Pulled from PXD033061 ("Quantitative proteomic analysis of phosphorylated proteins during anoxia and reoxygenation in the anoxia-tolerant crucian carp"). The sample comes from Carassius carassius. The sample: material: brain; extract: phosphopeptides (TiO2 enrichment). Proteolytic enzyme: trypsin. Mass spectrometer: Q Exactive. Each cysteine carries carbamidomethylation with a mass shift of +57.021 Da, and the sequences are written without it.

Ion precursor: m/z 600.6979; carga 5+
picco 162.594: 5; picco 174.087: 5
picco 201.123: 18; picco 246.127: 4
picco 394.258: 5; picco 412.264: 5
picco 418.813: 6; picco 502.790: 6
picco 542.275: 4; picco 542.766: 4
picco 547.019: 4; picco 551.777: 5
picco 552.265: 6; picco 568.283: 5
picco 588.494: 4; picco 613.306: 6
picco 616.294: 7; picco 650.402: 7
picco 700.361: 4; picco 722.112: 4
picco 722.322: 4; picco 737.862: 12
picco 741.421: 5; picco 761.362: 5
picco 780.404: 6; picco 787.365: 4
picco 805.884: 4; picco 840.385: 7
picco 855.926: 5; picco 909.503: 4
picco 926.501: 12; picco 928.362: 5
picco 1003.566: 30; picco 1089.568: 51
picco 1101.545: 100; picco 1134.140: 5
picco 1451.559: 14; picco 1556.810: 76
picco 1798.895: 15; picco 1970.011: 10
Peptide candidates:
1. NSSYVHGGLDNNGKPAEAVYGQSEIHKK, 0.60
Fragment ions:
picco 162.594: 5 (none); picco 174.087: 5 (a2)
picco 201.123: 18 (none); picco 246.127: 4 (none)
picco 394.258: 5 (none); picco 412.264: 5 (y3)
picco 418.813: 6 (none); picco 502.790: 6 (none)
picco 542.275: 4 (none); picco 542.766: 4 (none)
picco 547.019: 4 (none); picco 551.777: 5 (none)
picco 552.265: 6 (none); picco 568.283: 5 (none)
picco 588.494: 4 (none); picco 613.306: 6 (none)
picco 616.294: 7 (none); picco 650.402: 7 (none)
picco 700.361: 4 (none); picco 722.112: 4 (none)
picco 722.322: 4 (b14^2); picco 737.862: 12 (none)
picco 741.421: 5 (y6); picco 761.362: 5 (none)
picco 780.404: 6 (none); picco 787.365: 4 (none)
picco 805.884: 4 (none); picco 840.385: 7 (none)
picco 855.926: 5 (none); picco 909.503: 4 (none)
picco 926.501: 12 (y8); picco 928.362: 5 (none)
picco 1003.566: 30 (none); picco 1089.568: 51 (y9)
picco 1101.545: 100 (none); picco 1134.140: 5 (none)
picco 1451.559: 14 (none); picco 1556.810: 76 (y14)
picco 1798.895: 15 (none); picco 1970.011: 10 (y18)